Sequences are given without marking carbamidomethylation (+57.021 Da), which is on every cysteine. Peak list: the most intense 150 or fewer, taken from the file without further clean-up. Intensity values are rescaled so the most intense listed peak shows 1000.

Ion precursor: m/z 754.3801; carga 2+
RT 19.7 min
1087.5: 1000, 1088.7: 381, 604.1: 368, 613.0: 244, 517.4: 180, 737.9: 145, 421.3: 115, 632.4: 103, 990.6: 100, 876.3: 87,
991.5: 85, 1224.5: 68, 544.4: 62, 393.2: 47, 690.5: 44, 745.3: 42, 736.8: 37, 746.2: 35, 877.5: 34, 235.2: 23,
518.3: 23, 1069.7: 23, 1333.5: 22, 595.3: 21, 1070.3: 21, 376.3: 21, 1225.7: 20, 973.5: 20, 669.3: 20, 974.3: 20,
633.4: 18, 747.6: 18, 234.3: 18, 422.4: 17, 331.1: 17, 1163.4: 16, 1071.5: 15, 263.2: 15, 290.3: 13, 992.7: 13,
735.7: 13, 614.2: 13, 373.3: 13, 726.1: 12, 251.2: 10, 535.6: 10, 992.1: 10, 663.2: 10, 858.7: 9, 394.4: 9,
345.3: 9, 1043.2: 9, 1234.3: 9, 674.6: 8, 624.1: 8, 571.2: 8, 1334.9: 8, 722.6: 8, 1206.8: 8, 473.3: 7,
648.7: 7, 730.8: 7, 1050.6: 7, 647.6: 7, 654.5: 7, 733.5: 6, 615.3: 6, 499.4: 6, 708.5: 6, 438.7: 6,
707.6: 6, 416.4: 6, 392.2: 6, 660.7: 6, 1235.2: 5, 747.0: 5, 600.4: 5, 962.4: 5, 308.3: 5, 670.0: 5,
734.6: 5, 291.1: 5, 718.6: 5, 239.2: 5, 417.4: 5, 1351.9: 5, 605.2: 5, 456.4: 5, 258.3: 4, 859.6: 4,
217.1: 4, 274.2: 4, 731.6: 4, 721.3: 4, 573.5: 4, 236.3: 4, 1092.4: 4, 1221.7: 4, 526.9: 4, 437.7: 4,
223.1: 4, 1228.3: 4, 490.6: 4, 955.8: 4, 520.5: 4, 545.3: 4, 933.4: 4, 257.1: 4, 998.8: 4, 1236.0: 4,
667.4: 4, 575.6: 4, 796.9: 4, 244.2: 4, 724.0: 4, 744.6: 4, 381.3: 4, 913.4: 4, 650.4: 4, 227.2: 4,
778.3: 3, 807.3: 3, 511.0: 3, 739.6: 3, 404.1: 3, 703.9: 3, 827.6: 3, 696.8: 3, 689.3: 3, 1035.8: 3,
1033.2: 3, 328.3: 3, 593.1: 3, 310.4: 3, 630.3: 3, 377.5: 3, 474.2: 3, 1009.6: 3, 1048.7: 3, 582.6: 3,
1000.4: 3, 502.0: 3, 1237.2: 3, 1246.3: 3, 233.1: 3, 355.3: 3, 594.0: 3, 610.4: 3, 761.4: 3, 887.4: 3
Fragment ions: 517.4 y5; 990.6 y9; 1087.5 y10 +P; 544.4 y10²⁺; 1224.5 y11 +H; 613.0 y11²⁺; 421.3 b4; 1333.5 b13; 1069.7 y10-H2O; 604.1 y11-H2O²⁺; 393.2 a4; 632.4 y6 or b6; 876.3 y8 or b8; 745.3 prec-H2O²⁺; 422.4 b4 M+1; 1088.7 y10 M+1
Peptide call: GLIHPNEDDTAAVR
Match probability: 0.99
Precursor error: +2.0 ppm
Explained intensity: 69%
Backbone bonds with an ion: 5 of 13
Termini: one end was not made by the enzyme

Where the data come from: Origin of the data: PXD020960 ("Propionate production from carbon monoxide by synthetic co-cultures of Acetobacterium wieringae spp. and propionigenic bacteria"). Species in the dataset: Acetobacterium wieringae and Anaerotignum neopropionicum DSM 3847. Experimental condition: strain: Acetobacterium wieringae strain JM + Anaerotignum neopropionicum DSM 3847; material: cell pellet; treatment: carbon monoxide with 20 mM acetate; medium: basal medium with 1 mM formate, 0.1 g/L yeast extract, 20 mM acetate, CO/N2/CO2 (50:30:20) headspace; time: day 15; extract: SDS lysate, in-gel trypsin digest; fraction: gel slice 3. Enzymatic digestion was performed using trypsin. Peptides were fragmented with CID and the spectra were recorded on LTQ Orbitrap. Fragment tolerance: 0.5 m/z.